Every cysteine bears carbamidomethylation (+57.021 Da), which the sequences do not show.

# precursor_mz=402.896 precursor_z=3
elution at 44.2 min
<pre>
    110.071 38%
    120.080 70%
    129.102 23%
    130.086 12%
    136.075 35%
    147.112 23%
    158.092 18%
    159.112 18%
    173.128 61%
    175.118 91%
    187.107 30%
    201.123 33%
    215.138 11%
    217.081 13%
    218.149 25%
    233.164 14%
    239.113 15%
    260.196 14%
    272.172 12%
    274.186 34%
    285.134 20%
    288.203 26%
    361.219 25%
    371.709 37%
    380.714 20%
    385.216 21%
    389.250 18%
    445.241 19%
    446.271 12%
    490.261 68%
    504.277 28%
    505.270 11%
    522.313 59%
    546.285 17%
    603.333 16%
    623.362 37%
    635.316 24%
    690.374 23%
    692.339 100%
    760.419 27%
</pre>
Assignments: 175.118 y1, 288.203 y2, 522.313 y4, 623.362 y5, 760.419 y6, 380.714 y6(2+), 187.107 b2, 158.092 y1-NH3, 371.709 y6-H2O(2+), 445.241 y7-H2O(2+), 159.112 a2, 173.128 internal-SL-CO, 201.123 internal-SL, 239.113 internal-HT, 285.134 internal-FH, 110.071 H immonium, 120.080 F immonium
Candidate sequences:
1. VSLFHTPHLR, 0.99
Molecular formula: C56H87N17O13; Calculated mass: 1205.6669 Da; Share of listed intensity explained: 52%; Bonds covered: 6 of 9; Taxon: Homo sapiens; Observed mass: 1205.666 Da

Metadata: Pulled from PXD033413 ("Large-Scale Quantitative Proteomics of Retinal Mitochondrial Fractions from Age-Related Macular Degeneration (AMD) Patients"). Sample: Homo sapiens. Experimental condition: material: retinal pigment epithelium, organelle-enriched fraction; clinical group: no AMD (Minnesota Grading System stage 1). The peptides result from digestion with trypsin. The mass spectrometer was Orbitrap Fusion Lumos.